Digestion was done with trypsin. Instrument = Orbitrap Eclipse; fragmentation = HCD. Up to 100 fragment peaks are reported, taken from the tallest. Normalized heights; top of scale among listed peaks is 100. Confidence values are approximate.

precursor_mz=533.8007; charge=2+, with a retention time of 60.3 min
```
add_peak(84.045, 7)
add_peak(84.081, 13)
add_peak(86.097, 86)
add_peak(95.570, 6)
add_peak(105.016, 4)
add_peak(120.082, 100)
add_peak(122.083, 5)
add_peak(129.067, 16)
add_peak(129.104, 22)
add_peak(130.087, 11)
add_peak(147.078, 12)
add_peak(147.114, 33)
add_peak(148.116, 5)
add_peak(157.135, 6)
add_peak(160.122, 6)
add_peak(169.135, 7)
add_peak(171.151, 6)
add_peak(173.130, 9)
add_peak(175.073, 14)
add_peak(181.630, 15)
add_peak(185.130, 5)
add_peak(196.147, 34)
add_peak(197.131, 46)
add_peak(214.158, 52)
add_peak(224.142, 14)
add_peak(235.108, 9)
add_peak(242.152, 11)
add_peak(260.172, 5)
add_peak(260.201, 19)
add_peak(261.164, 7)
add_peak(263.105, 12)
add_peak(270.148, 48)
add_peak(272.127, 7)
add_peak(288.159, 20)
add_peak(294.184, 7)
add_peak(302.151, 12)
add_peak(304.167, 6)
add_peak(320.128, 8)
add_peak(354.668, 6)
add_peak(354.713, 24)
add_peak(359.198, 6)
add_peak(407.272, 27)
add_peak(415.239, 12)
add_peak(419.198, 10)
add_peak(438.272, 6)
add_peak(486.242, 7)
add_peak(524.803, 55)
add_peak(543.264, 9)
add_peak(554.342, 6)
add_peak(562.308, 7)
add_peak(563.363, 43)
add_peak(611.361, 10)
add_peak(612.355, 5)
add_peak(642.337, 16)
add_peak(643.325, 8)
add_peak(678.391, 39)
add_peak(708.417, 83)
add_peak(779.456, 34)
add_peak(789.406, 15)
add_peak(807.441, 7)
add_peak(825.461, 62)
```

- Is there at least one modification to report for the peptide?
  None to report.

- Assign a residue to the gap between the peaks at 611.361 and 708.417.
  Gap 97.056: proline (P), residue mass 97.053.

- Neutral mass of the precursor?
  Mass (neutral) 1065.587 Da, computed as (m/z − 1.00728) × 2.

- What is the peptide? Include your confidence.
  SSLAPGFLFK
Confidence: confident, 99%

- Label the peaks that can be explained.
  imm(K-NH3) 84.08; imm(L/I) 86.10; imm(F) 120.08; y1-H2O 129.10; y1-NH3 130.09; a2 147.08; y1 147.11; y1 isotope 148.12; internal-LA-CO 157.14; b2 175.07; internal-LA 185.13; internal-FL 261.16; b3-H2O 270.15; b3 288.16; y2 294.18; y6^2+ 354.71; b4 359.20; y3 407.27; internal-PGFL 415.24; parent-H2O^2+ 524.80; y4 554.34; internal-PGFLF 562.31; y5 611.36; b7-H2O 642.34; y6 708.42; y7 779.46

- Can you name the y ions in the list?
  y1, y2, y3, y4, y5, y6 and y7.

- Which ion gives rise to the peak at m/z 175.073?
  The m/z 175.073 peak is b2, meaning the first 2 residues (SS), charge 1+.

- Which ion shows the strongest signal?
  At m/z 120.082: imm(F), corresponding to the immonium ion of phenylalanine.

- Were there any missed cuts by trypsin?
  No.